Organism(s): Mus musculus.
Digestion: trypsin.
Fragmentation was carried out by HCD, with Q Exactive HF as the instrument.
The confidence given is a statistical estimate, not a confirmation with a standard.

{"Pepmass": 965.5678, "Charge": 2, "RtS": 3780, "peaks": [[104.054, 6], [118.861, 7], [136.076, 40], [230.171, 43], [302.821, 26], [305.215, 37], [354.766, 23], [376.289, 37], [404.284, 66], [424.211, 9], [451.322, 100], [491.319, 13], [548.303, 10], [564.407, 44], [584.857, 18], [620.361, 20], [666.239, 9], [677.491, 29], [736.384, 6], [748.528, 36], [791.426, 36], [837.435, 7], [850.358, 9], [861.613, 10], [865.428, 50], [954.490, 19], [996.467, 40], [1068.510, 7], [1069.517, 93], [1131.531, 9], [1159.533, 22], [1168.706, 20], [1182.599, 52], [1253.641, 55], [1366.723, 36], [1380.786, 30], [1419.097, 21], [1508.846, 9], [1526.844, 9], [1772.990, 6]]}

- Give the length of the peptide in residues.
  Residue count: 12.

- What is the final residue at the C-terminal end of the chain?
  Lysine (K)

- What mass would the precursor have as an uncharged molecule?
  1929.121 Da, i.e. (m/z − 1.00728) × 2.

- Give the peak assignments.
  {"y1": 451.322, "y2": 564.407, "y3": 677.491, "y4": 748.528, "y5": 861.613, "y11": 1526.844, "b1": 404.284, "b2": 491.319, "b3": 620.361, "b5": 791.426, "b6": 954.490, "b7": 1069.517, "b8": 1182.599, "b9": 1253.641, "b10": 1366.723, "y11-H2O": 1508.846, "a1": 376.289, "imm(Y)": 136.076, "tag ion": 305.215}

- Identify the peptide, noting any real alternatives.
  [TMTpro]-VSEGNYDIALIK[TMTpro] (99%)

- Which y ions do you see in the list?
  y1, y2, y3, y4, y5 and y11.

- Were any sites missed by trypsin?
  No missed sites.